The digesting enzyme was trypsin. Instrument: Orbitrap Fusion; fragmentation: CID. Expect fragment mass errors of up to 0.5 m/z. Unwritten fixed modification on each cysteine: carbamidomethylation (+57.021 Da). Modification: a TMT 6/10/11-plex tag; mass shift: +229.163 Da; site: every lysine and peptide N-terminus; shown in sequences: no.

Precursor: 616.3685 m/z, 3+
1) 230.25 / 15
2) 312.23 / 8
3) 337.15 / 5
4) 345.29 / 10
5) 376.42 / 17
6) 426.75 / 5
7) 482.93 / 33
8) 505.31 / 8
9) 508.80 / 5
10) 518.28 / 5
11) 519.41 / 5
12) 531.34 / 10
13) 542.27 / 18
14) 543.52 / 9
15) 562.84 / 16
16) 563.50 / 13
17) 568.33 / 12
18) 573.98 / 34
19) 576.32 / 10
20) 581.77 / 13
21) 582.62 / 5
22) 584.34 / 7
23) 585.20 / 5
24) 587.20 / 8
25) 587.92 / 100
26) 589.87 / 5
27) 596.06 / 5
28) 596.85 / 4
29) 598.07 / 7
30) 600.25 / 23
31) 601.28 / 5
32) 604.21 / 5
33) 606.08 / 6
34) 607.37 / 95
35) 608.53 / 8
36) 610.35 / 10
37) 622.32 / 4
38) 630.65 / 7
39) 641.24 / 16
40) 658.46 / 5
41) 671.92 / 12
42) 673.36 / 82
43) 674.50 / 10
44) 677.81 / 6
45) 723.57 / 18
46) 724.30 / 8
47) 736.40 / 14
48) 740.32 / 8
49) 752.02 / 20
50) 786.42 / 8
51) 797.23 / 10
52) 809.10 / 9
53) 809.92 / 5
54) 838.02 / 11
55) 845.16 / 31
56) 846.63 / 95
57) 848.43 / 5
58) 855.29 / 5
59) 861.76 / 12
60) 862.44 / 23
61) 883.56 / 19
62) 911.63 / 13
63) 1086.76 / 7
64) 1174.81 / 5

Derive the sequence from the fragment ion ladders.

The precursor ion (m/z 616.3685, charge 3+) has a neutral mass of 1846.084 Da.

From a start of water plus a proton (19.018), the y ions read from the C-terminal end:
y1 376.42: +357.40 = K(+229.16)
y2 505.31: +128.89 = E
y3 576.32: +71.01 = A
y4 673.36: +97.04 = P
y5 786.42: +113.06 = L/I
y6 883.56: +97.14 = P
MH+ - last y ion: 963.53 = a stretch of undetermined residues

Reading from the N-terminal end, the b series starts at a proton (1.007):
b1 345.29: +344.28 = D with the terminal +229.16
b3 607.37: +262.08 = possibly D + F, or D + M(+15.99), or M + M, or V + Y (order not shown)
b? 1174.81: +567.44 = a stretch of undetermined residues

Joining the ladders at b 607.37 and y 883.56: 357.17 = K(+229.16)

Result: D<262.08>KPLPAEK, incomplete where a mass is shown. Each L may be isoleucine.

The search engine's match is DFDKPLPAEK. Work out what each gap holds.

FD accounts for the 262.08 gap (calc. 262.095).
Whole peptide: calculated 1846.081 Da, measured 1846.084.

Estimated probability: 0.99
Peak labels: 345.29: b1; 376.42: y1; 482.93: b4 2+; 505.31: y2; 531.34: b5 2+; 576.32: y3; 587.92: b6 2+; 607.37: b3; 608.53: b3 isotope; 671.92: b8 2+; 673.36: y4; 674.50: y4 isotope; 736.40: b9 2+; 752.02: y9 2+; 786.42: y5; 883.56: y6; 1174.81: b6